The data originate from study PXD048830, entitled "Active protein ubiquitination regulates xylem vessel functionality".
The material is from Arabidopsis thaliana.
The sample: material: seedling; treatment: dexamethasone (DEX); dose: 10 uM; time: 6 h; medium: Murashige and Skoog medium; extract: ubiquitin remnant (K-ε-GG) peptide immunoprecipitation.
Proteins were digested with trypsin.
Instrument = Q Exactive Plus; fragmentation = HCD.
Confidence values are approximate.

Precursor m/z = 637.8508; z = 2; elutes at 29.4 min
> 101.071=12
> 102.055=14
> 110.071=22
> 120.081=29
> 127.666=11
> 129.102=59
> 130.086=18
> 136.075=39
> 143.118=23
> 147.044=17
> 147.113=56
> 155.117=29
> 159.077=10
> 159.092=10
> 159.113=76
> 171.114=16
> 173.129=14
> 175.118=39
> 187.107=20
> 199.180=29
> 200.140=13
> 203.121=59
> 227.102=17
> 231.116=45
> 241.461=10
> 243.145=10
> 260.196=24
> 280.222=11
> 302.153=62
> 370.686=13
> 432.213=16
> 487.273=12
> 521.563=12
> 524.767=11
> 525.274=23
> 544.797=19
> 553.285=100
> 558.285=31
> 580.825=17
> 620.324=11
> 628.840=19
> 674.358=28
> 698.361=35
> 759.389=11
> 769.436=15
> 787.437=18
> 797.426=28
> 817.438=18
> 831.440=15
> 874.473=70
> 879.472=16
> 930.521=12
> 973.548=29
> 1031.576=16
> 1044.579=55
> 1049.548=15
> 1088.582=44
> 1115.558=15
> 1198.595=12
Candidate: VMAVSLK[GG]EQR
Assignment confidence: confident
Also possible: -
Mods: a diglycine remnant of ubiquitin on K7; Formula: C53H95N17O17S; Calculated mass: 1273.6813 Da; Mass error: +4.5 ppm; Intensity explained: 32%; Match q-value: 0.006; Observed mass: 1273.687 Da
Peak annotations:
y1: 175.118
y3: 432.213
y4: 674.358
y5: 787.437
y6: 874.473
y7: 973.548
y7++: 487.273
y8: 1044.579
b2: 231.116
b3: 302.153
y5-H2O: 769.436
a2: 203.121
prec-H2O++: 628.840
immonium Q: 101.071
immonium E: 102.055